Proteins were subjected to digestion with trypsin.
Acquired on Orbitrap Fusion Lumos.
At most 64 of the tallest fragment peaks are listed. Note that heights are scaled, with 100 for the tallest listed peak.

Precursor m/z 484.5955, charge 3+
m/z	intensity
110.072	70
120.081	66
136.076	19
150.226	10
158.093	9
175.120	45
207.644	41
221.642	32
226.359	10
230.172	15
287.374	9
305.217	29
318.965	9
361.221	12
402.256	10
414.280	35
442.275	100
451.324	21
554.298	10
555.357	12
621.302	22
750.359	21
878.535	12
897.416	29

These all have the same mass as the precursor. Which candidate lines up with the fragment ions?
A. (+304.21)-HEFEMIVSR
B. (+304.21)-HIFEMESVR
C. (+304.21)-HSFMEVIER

Answer: B
How many b and y ions match? 4 for A, 7 for B and 3 for C.

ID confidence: 99%
Identified fragments:
* 175.120 = y1
* 361.221 = y3
* 621.302 = y5
* 897.416 = y7
* 442.275 = b1
* 221.642 = b1^2
* 555.357 = b2
* 158.093 = y1-NH3
* 414.280 = a1
* 110.072 = immonium H
* 120.081 = immonium F
* 305.217 = tag ion